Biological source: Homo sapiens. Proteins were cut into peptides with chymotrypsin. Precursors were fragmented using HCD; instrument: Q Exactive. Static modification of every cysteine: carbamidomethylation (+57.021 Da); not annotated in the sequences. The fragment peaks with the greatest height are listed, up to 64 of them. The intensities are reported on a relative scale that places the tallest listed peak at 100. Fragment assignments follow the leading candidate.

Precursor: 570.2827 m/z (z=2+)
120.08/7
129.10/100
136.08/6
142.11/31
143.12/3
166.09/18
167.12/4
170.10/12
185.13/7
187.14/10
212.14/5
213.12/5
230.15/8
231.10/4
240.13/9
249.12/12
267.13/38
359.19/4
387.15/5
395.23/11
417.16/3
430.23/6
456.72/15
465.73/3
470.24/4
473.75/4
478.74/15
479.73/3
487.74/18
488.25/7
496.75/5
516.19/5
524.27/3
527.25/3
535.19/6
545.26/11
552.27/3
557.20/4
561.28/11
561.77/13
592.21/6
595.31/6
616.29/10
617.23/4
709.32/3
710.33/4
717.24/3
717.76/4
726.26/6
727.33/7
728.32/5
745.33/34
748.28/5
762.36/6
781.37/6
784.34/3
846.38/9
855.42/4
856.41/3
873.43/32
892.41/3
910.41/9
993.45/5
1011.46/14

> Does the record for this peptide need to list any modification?
No, nothing to report.

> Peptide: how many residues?
It contains 10 residues.

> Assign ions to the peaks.
  120.08 immonium F
  166.09 y1
  212.14 b2-H2O
  213.12 b2-NH3
  230.15 b2
  231.10 int TE
  249.12 y2-H2O
  267.13 y2
  359.19 b3
  387.15 int EADA
  395.23 y3
  417.16 int TEAD
  430.23 b4
  478.74 b9-H2O^2+
  487.74 b9^2+
  524.27 y4
  527.25 b5-H2O
  545.26 b5
  561.28 parent-H2O^2+
  561.77 parent-NH3^2+
  595.31 y5
  616.29 b6
  727.33 b7-H2O
  745.33 b7
  781.37 y7
  855.42 b8-H2O
  856.41 b8-NH3
  873.43 b8
  892.41 y8-H2O
  910.41 y8
  993.45 y9-H2O
  1011.46 y9

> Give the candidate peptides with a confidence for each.
KTEADAEKTF - 0.99

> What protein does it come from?
Nucleolin (NCL, P19338), residues 437 to 446.

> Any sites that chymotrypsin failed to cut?
None were missed.

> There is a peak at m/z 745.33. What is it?
The peak at m/z 745.33 is assigned to b7, which represents the first 7 residues (KTEADAE), charge 1+.

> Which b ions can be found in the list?
b2, b3, b4, b5, b6, b7, b8 and b9.